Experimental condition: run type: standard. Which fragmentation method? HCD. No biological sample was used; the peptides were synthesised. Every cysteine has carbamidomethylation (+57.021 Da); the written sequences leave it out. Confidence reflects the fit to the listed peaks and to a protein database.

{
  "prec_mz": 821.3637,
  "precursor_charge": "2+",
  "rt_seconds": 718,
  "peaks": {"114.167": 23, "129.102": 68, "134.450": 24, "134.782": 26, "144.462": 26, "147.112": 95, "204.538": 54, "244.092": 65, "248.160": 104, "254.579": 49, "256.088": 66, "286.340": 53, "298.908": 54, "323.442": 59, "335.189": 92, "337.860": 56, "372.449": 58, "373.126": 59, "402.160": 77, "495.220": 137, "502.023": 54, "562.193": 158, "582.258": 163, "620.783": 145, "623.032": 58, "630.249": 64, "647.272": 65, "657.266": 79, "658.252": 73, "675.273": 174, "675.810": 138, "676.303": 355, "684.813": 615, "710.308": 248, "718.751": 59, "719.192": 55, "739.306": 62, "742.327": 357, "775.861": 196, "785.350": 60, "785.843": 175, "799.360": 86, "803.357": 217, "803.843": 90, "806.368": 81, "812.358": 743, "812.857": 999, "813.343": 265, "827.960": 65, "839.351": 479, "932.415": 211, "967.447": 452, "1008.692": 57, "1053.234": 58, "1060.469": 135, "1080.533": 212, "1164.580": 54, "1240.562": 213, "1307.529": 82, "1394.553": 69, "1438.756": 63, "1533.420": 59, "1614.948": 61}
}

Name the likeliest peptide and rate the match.
- ASDQCLKEQSCSTK - 0.99

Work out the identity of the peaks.
147.112 y1; 248.160 y2; 335.189 y3; 495.220 y4; 582.258 y5; 710.308 y6; 839.351 y7; 967.447 y8; 1080.533 y9; 1240.562 y10; 620.783 y10^2+; 684.813 y11^2+; 742.327 y12^2+; 785.843 y13^2+; 402.160 b4; 562.193 b5; 675.273 b6; 932.415 b8; 1060.469 b9; 1307.529 b11; 1394.553 b12; 129.102 y1-H2O; 675.810 y11-H2O^2+; 676.303 y11-NH3^2+; 256.088 b3-H2O; 657.266 b6-H2O; 658.252 b6-NH3; 785.350 b7-H2O; 739.306 b13-H2O^2+; 812.358 parent-H2O^2+; 244.092 internal DQ; 812.857 parent-H2O^2+ isotope

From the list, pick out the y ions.
y1, y2, y3, y4, y5, y6, y7, y8, y9, y10, y11, y12 and y13.

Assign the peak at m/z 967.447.
m/z 967.447: y8, the last 8 residues (KEQSCSTK), charge 1+.

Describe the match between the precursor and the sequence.
The calculated m/z is 821.3640, so the error is -0.3 ppm.